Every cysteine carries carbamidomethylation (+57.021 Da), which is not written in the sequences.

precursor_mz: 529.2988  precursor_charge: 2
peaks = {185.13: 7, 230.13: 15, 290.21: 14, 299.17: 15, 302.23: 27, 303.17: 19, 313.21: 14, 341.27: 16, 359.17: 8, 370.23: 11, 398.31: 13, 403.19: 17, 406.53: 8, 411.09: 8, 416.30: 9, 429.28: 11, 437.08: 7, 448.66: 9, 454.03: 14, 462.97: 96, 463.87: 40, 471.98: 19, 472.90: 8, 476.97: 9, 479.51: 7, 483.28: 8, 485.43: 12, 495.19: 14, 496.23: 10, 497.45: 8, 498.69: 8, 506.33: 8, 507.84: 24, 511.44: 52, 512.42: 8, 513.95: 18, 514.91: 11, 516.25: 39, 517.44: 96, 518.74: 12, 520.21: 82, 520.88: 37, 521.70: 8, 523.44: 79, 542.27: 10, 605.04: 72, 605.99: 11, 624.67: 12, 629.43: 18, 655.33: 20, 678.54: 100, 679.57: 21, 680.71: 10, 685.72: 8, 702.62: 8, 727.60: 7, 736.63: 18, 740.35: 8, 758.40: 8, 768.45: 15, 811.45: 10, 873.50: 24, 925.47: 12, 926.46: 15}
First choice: LADEIIIRD
How sure: firm
Elemental formula: C46H80N12O16
Calculated monoisotopic mass: 1056.5815 Da
Matched intensity: 29%
Backbone bonds with an ion: 7 of 8
Taxon: Homo sapiens
Precursor neutral mass: 1056.583 Da
Specificity: one end was not made by the enzyme
Fragment matches: b2 at 185.13 | y2 at 290.21 | y3 at 403.19 | b4-H2O at 411.09 | b4 at 429.28 | y7++ at 437.08 | b8++ at 462.97 | y4 at 516.25 | precursor-H2O++ at 520.21 | b5 at 542.27 | y5 at 629.43 | b6 at 655.33 | y6 at 758.40 | b7 at 768.45 | y7 at 873.50 | y8-H2O at 926.46

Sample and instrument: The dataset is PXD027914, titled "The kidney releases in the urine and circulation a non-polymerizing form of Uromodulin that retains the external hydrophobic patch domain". The sample was taken from Homo sapiens. The protease here was chymotrypsin. Frag. method: CID. Fragment masses are of low resolution, good to about 0.5 m/z.